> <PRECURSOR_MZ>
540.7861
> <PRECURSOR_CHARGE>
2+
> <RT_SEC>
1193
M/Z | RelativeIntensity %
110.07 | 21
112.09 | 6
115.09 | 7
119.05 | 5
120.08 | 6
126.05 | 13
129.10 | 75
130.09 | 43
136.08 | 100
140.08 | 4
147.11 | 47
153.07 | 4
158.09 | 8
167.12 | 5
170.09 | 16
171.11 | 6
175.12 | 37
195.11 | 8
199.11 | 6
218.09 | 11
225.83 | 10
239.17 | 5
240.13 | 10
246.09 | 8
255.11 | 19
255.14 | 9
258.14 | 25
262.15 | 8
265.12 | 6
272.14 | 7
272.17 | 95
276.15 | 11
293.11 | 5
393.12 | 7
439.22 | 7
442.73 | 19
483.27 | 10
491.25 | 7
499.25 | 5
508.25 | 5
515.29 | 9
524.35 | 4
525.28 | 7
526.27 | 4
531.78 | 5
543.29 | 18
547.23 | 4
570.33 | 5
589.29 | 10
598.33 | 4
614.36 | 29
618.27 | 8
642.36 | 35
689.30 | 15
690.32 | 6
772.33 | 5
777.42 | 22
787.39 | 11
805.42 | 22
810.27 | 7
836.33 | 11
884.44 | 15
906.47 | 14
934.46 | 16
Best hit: DRLGTVYEK
Probability: 0.99
Mods: none
Molecular formula: C47H77N13O16
Precursor error: -3.2 ppm
Backbone bonds with an ion: 6 of 8
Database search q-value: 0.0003
Species: Homo sapiens
Residues the ladder does not order: L3-T5
What each peak is: immonium R-NH3 = 112.09 | y1-H2O = 129.10 | y1-NH3 = 130.09 | immonium Y = 136.08 | y1 = 147.11 | b2-NH3 = 255.11 | y2-H2O = 258.14 | b2 = 272.14 | y2 = 276.15 | y3 = 439.22 | y8++ = 483.27 | a5 = 515.29 | b5-H2O = 525.28 | b5-NH3 = 526.27 | prec-H2O++ = 531.78 | b5 = 543.29 | a6 = 614.36 | b6 = 642.36 | a7 = 777.42 | b7 = 805.42 | a8 = 906.47 | b8 = 934.46
Probably co-isolated: NMM[Oxidation]AAC[Carbamidomethyl]DPR/2 at m/z 541.21, with y1 = 175.12 | b2 = 246.09 | y2 = 272.17 | b3 = 393.12 | y4 = 547.23 | y5 = 618.27 | y6 = 689.30 | y7 = 836.33

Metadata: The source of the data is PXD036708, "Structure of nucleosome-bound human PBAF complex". The specimen is from Homo sapiens. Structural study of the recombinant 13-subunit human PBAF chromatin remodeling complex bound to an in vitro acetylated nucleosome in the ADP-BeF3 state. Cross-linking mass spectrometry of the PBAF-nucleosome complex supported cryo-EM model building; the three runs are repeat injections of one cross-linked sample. Recorded for this sample: strain: Expi293F; material: purified recombinant PBAF complex bound to acetylated nucleosome; treatment: DSS cross-linking with ADP-BeF3. The proteins were cleaved with trypsin. Mass spectrometer Q Exactive, fragmentation HCD.